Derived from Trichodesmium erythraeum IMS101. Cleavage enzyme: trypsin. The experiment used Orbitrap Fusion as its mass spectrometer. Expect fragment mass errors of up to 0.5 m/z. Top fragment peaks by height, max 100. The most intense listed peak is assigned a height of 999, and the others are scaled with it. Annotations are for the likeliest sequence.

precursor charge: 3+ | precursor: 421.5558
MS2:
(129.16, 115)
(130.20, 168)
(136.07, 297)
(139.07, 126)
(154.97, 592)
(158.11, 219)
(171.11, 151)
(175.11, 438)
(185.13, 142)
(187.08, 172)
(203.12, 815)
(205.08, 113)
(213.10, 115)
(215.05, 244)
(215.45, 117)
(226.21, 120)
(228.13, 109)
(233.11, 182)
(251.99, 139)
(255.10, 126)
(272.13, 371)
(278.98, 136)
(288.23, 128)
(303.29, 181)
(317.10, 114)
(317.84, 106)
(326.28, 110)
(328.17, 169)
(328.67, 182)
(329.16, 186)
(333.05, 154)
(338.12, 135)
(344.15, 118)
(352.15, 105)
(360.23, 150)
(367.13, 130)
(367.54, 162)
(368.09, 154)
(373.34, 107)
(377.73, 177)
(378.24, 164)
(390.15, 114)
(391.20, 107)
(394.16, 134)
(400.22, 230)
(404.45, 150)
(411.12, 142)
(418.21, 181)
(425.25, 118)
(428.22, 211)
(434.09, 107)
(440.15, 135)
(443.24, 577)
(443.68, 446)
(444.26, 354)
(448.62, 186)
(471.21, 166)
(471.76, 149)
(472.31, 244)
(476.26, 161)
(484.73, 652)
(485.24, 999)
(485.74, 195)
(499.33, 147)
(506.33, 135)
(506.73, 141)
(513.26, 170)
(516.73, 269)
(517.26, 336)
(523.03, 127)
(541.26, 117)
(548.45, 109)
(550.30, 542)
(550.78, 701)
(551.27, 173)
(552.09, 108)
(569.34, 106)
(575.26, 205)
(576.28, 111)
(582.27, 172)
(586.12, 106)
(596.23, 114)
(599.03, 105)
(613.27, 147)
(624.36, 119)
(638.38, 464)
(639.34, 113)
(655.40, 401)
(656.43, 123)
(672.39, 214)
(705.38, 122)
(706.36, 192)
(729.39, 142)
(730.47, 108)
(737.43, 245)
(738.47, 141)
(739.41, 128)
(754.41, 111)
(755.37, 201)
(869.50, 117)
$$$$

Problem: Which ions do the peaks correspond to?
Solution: 175.11: y1 | 272.13: y2 | 428.22: y3 | 541.26: y4 | 655.40: y6 | 328.17: y6++ | 754.41: y7 | 377.73: y7++ | 443.24: y8++ | 517.26: y9++ | 582.27: y10++ | 418.21: b8++ | 203.12: a2 | 656.43: y6 M+1

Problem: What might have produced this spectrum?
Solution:
#1 VMM(ox)MVGGLRPR (prob. 95%)

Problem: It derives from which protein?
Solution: Nitrogenase protein alpha chain (nifD, O84929), residues 353 to 363.